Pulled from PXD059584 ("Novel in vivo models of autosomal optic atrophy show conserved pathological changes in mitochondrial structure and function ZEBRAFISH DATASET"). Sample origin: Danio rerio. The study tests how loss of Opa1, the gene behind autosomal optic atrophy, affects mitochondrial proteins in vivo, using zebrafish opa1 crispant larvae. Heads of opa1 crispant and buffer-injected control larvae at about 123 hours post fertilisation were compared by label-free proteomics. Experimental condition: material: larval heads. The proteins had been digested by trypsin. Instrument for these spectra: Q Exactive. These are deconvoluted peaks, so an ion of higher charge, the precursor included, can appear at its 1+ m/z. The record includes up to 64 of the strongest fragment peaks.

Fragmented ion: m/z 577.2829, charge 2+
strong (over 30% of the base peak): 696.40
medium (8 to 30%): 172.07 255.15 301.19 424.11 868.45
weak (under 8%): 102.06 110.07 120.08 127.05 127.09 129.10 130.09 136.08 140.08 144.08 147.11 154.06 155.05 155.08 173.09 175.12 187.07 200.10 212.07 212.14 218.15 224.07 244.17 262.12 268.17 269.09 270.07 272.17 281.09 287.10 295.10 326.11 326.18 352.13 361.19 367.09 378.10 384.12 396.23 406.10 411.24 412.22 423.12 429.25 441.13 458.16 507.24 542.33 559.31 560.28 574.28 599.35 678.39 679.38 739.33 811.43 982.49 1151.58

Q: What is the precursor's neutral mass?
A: 1152.551 Da; that is (m/z − 1.00728) times 2.

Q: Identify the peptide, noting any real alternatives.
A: {"GNNGDPGLQGPK": "99%"}

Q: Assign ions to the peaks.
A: 127.09 (int(PG-CO)); 129.10 (y1-H2O); 130.09 (y1-NH3); 144.08 (a2); 147.11 (y1); 154.06 (b2-H2O); 155.05 (b2-NH3); 155.08 (int(PG)); 172.07 (b2); 244.17 (y2); 268.17 (int(PGL)); 269.09 (b3-NH3); 287.10 (int(NGD)); 301.19 (y3); 326.11 (b4-NH3); 396.23 (int(PGLQ)); 411.24 (y4-H2O); 412.22 (y4-NH3); 429.25 (y4); 441.13 (b5-NH3); 458.16 (b5); 542.33 (y5); 599.35 (y6); 696.40 (y7); 811.43 (y8); 868.45 (y9); 982.49 (y10)

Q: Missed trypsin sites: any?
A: It has none.

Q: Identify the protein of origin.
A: Collagen, type I, alpha 1b precursor (col1a1b, Q6PEI9), residues 418 to 429.